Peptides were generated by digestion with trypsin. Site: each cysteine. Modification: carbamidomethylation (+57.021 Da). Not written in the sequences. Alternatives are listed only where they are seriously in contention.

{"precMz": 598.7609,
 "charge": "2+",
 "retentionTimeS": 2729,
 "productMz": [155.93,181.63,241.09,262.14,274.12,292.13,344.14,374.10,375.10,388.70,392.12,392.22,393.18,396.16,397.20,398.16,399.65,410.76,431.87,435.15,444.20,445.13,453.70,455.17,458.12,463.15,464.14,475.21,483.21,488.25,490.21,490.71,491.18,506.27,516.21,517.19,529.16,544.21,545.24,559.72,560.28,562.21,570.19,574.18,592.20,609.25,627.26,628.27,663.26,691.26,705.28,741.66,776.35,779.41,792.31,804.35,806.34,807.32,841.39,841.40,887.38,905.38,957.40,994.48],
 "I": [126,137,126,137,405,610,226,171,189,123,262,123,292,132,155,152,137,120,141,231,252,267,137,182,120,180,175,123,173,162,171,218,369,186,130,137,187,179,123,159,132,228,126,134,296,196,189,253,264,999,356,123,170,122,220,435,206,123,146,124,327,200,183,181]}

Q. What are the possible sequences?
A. VEDM[+15.9949]AELTCL - very high

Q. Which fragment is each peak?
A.
y2-H2O: 274.12
y2: 292.13
b3: 344.14
y3: 393.18
internal EDM[+15.9949]A: 463.15
y4-H2O: 488.25
b4: 491.18
y4: 506.27
b5-H2O: 544.21
b5: 562.21
b6-CH4SO: 627.26
a6: 663.26
b6: 691.26
a7: 776.35
b7: 804.35
b8-CH4SO: 841.39
b8-H2O: 887.38
b8: 905.38

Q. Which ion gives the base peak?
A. That peak, m/z 691.26, is b6: the first 6 residues (VEDMAE), charge 1+.

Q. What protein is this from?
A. Myosin-10 (MYH10, P35580), residues 87 to 96; it is shared, with other genes numbering 2.